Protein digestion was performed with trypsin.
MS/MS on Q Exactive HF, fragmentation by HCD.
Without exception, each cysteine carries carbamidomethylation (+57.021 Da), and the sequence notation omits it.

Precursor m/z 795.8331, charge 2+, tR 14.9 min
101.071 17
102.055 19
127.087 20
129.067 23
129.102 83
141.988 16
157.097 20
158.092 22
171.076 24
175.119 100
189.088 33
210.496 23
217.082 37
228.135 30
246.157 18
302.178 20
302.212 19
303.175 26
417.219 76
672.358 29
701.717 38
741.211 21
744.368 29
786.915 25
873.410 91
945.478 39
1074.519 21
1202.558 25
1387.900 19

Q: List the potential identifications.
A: TDGDDDVENNVNAGR
Probability correct: 99%

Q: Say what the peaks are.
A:
175.12	y1
303.18	y3
417.22	y4
744.37	y7
873.41	y8
1202.56	y11
217.08	b2
158.09	y1-NH3
189.09	a2
101.07	AG-CO internal
129.07	AG internal
102.06	E immonium